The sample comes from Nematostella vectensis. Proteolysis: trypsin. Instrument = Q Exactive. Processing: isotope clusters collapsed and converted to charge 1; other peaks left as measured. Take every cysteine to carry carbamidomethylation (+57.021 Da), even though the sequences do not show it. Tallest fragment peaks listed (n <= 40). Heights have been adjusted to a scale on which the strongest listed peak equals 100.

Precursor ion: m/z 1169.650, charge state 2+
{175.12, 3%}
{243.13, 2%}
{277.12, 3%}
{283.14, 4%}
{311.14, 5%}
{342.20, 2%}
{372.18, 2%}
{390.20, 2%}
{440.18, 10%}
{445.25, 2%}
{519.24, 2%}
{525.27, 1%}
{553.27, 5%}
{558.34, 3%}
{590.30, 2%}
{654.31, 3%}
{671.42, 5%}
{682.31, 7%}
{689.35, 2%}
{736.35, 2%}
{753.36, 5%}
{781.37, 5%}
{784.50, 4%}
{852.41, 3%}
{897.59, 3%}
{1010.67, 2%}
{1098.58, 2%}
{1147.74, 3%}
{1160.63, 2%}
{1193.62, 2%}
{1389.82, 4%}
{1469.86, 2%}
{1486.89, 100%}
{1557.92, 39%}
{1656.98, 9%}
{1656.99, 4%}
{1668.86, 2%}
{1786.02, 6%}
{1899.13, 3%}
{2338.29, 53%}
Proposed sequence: YFELEVAPGGQHLLLLLNGVR (confidence 0.99)
Elemental formula: C109H172N28O29
Backbone bonds with an ion: 15 of 20
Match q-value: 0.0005
Protein: Uncharacterized protein (NEMVEDRAFT_v1g110064, A7S9M0)
Organism: Nematostella vectensis
Observed mass: 2337.285 Da
Order not shown by the fragments: Y1-F2, G9-Q11, N18-V20
Assigned peaks: y1 175.12; internal EL 243.13; internal FE 277.12; a2 283.14; b2 311.14; internal LEV 342.20; internal ELE 372.18; internal FEL 390.20; b3 440.18; y4 445.25; internal FELE 519.24; a4 525.27; b4 553.27; y5 558.34; internal PGGQHL 590.30; a5 654.31; y6 671.42; b5 682.31; b6 781.37; y7 784.50; b7 852.41; y8 897.59; y9 1010.67; y10 1147.74; prec-H2O 2+ 1160.63; y13 1389.82; y14-NH3 1469.86; y14 1486.89; y15 1557.92; y16 1656.99; y17 1786.02; y18 1899.13; prec 2338.29